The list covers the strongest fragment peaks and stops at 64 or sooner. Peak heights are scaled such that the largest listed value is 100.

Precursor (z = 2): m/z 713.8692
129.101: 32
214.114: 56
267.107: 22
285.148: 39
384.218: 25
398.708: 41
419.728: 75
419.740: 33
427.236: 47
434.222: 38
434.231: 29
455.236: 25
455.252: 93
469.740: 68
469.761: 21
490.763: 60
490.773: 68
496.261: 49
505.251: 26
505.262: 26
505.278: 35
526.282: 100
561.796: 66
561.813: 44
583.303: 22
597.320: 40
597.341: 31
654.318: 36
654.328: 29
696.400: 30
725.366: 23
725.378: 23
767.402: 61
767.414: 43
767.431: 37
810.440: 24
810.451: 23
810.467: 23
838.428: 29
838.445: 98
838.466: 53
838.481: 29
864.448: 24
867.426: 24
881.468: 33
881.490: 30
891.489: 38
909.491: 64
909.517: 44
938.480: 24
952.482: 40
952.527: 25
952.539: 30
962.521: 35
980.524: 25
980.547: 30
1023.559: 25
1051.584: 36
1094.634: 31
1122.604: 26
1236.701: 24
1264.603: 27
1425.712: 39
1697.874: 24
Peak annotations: AAA internal at 214.114, b9++ at 384.218, b10++ at 419.728, b11++ at 455.252, b12++ at 490.763, PRGGGA internal at 496.261, b13++ at 526.282, b14++ at 561.796, b15++ at 597.320, b8 at 696.400, b9 at 767.414, a10 at 810.451, b10 at 838.445, a11 at 881.490, b11-H2O at 891.489, b11 at 909.491, a12 at 952.527, b12-H2O at 962.521, b12 at 980.524, a13 at 1023.559, b13 at 1051.584, b14 at 1122.604
Interpretation: LPRGGGASAAAAAAAASG, strong, 90%
Mods: none
Molecular formula: C58H99N21O21
Error: -6.0 ppm
Explained intensity: 43%
Bonds covered: 8 of 17
Stretches of unproven order: L1-S8, A16-G18

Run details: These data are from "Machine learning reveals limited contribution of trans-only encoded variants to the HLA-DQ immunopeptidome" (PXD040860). Sample source (organism): Homo sapiens. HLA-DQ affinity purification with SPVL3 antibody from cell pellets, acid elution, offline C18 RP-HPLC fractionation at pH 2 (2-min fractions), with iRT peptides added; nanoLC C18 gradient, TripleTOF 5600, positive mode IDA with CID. No protease digestion was performed before the peptides were measured. Run on TripleTOF 5600.